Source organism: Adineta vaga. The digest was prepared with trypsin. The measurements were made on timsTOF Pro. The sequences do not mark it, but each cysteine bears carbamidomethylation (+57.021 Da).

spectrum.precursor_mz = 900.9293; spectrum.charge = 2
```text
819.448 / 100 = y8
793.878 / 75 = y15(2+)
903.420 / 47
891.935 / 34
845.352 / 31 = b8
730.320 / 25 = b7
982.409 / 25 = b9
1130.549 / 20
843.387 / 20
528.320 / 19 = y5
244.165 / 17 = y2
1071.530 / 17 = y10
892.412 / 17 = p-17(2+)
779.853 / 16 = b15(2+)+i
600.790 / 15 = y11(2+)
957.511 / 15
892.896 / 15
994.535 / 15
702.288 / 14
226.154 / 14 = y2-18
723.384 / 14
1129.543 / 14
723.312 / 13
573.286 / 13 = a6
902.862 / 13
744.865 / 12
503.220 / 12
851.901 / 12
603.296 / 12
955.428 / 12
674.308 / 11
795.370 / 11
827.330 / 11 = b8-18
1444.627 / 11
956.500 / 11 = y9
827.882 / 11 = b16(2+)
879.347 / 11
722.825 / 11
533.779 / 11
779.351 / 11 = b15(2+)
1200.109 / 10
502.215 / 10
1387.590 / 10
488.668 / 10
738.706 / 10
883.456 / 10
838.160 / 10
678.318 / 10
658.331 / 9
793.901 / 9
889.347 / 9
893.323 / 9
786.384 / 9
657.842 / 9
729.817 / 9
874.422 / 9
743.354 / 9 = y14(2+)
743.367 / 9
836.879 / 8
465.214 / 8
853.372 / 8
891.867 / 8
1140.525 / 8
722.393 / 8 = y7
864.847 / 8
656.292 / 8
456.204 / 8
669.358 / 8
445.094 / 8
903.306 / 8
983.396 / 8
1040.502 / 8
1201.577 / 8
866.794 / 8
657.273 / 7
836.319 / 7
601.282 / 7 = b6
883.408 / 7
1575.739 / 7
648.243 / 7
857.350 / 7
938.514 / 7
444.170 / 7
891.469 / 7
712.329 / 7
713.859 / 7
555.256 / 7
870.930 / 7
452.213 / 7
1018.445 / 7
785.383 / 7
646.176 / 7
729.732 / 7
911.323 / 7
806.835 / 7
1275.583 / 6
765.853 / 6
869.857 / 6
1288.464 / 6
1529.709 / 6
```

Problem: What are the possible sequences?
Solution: VDTGDIEDHPGHGNLPK
Posterior probability: 99%

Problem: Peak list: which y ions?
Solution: y2, y5, y7, y8, y9, y10, y11, y14 and y15.

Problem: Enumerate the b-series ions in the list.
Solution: b6, b7, b8, b9, b15 and b16.